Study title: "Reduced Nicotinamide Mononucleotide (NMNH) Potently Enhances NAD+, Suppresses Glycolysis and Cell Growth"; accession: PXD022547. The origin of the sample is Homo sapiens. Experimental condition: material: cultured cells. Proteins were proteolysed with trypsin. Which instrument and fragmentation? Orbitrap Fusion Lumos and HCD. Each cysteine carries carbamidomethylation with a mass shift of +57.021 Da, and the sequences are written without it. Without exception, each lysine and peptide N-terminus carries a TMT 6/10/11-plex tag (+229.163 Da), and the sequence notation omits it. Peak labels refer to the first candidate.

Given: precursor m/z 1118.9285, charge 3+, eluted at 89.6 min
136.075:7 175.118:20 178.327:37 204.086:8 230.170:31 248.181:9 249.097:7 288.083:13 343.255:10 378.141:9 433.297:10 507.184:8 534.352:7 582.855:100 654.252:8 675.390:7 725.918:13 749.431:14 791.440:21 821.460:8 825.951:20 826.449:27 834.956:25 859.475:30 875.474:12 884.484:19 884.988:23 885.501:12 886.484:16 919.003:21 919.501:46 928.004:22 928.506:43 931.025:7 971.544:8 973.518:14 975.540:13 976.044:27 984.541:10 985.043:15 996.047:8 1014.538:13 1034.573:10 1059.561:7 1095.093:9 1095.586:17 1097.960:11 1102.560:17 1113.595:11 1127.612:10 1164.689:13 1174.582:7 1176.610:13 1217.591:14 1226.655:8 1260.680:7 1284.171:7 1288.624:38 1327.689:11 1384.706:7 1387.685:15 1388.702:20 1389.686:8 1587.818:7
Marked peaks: 136.075 immonium Y, 175.118 y1, 230.170 cleaved tag, 343.255 b1, 582.855 b6^2, 675.390 b9^2, 725.918 b10^2, 791.440 b11^2, 825.951 b12-H2O^2, 826.449 b12-NH3^2, 834.956 b12^2, 859.475 y8, 875.474 b13-H2O^2, 884.484 b13^2, 884.988 b13^2 isotope, 919.003 b14-H2O^2, 919.501 b14-NH3^2, 928.004 b14^2, 928.506 b14^2 isotope, 973.518 y9, 975.540 b15-H2O^2, 976.044 b15-NH3^2, 984.541 b15^2, 985.043 b15^2 isotope, 1102.560 y10, 1164.689 b6, 1217.591 y11, 1288.624 y12, 1387.685 y13, 1587.818 y15
Candidate peptides:
- LYKVSN[+0.9840]GAGTMSVSLVADENPFAQGALR, 95%
Formula: C142[13C]8H242N36[15N]2O46S | Mass error: -1.7 ppm | Share of listed intensity explained: 65% | Bond coverage: 15 of 27 | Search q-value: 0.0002 | Protein match: Gelsolin (GSN, Q3SX14) | Organism: Bos taurus | Neutral mass: 3353.764 Da